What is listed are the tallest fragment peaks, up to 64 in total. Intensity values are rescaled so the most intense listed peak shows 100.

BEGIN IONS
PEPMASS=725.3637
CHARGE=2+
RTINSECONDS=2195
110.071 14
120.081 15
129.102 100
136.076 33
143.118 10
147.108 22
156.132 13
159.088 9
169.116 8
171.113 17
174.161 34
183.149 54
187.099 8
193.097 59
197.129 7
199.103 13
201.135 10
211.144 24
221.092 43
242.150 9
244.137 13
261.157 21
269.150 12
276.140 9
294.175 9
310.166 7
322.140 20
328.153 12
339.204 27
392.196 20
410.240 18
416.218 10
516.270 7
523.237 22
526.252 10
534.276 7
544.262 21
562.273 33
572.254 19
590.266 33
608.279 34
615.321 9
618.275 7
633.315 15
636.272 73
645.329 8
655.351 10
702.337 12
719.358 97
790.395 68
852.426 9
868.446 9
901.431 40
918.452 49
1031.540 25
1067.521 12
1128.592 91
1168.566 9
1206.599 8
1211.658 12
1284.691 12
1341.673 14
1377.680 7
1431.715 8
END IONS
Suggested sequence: GYTPLQAPVMMNK
How sure: very strong
Modifications: none
Elemental formula: C64H104N16O18S2
Intensity explained: 58%
Stretches of unproven order: G1-Y2, P8-V9, N12-K13
Annotation: 129.102: y1-H2O | 136.076: imm. Y | 183.149: int(PL-CO) | 193.097: a2 | 197.129: int(PV) | 211.144: int(PL) | 221.092: b2 | 242.150: int(LQ) | 261.157: y2 | 322.140: b3 | 339.204: int(PLQ) | 392.196: y3 | 410.240: int(PLQA) | 516.270: y9^2+ | 523.237: y4 | 615.321: y11^2+ | 702.337: y6-NH3 | 719.358: y6 | 790.395: y7 | 901.431: y8-NH3 | 918.452: y8 | 1031.540: y9 | 1128.592: y10

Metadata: The digest was prepared with trypsin.